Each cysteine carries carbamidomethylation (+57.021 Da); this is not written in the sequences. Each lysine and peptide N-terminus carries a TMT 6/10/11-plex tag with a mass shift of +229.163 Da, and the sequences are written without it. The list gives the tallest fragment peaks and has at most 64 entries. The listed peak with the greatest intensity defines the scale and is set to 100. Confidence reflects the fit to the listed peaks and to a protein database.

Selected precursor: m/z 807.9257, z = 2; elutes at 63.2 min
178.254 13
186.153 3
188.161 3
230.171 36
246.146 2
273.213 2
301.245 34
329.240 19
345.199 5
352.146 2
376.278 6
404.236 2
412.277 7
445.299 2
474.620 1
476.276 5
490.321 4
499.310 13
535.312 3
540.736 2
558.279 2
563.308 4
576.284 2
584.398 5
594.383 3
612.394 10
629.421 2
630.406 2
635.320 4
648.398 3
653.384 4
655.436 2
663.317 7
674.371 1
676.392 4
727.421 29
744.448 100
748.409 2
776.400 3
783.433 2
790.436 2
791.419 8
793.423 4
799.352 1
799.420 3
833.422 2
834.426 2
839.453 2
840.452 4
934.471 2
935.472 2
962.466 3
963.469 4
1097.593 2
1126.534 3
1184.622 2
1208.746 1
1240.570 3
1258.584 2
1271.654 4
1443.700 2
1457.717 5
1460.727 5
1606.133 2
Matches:
1. DSSGSIGEYNK - fairly confident, 90%
PTMs: only the fixed ones
Precursor mass error: +4.1 ppm
Matched intensity: 22%
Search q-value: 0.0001
Source protein: Transcriptional regulator, MerR family (Dhaf_3961, B8FSI6)
Species: Desulfitobacterium hafniense
Order not shown by the fragments: S2-G4
Assigned peaks:
- 230.171: intact tag
- 345.199: b1+
- 376.278: y1+
- 404.236: a2+
- 490.321: y2+
- 558.279: b4-H2O+
- 576.284: b4+
- 635.320: a5+
- 653.384: y3+
- 663.317: b5+
- 748.409: a6+
- 776.400: b6+
- 833.422: b7+
- 834.426: b7+ isotope
- 839.453: y5+
- 934.471: a8+
- 935.472: a8+ isotope
- 962.466: b8+
- 963.469: b8+ isotope

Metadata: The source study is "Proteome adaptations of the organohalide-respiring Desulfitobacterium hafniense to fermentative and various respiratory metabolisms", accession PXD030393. Sample: Desulfitobacterium hafniense DCB-2. The sample: strain: DCB-2; material: cells; extract: OFF-Gel peptide fraction; fraction: 01. Proteolytic enzyme: trypsin. Instrument = Orbitrap Fusion Lumos; fragmentation = HCD.